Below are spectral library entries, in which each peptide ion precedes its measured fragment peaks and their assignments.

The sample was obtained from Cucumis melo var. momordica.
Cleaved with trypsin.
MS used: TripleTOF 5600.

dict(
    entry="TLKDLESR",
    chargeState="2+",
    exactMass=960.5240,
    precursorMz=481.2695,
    Mz=[961.530, 747.398, 619.304, 187.145, 747.401, 129.101, 262.151, 504.278, 215.138, 430.745, 458.263, 700.385, 943.517, 391.196, 730.376, 749.406, 958.546],
    intensity=[999, 354, 295, 214, 183, 153, 67, 61, 50, 36, 32, 28, 23, 15, 12, 12, 10],
    ion=["parent", "", "y5", "a2", "y6", "", "y2", "y4", "b2", "y7^2", "b4", "b6", "", "y3", "y6-17", "", ""]
)
Assignment confidence: 0.99

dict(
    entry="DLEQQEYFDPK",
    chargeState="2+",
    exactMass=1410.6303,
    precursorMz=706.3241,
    Mz=[759.438, 917.511, 646.361, 244.167, 902.459, 545.295, 669.331, 988.559, 136.075, 201.125, 830.457, 1176.614, 405.175, 543.315, 668.325, 926.434, 831.435, 229.122, 207.112, 1411.739, 120.086, 570.242, 171.111, 506.269, 519.258, 283.148, 369.165, 765.366, 559.347, 657.376, 798.368, 143.116, 1100.487, 1410.530, 159.089, 683.256, 452.244, 620.776, 698.310, 702.384],
    intensity=[999, 893, 637, 603, 420, 350, 350, 347, 316, 286, 286, 284, 277, 254, 253, 253, 250, 223, 222, 191, 190, 190, 189, 188, 188, 159, 158, 158, 157, 157, 142, 128, 128, 128, 127, 127, 127, 127, 127, 127],
    ion=["", "", "", "y2", "", "", "y5", "", "immonium Y", "a2", "", "", "", "", "", "y7", "", "b2", "", "", "", "", "", "y4", "", "", "", "", "", "", "y6", "", "", "", "", "", "", "", "", ""]
)
Assignment confidence: 0.99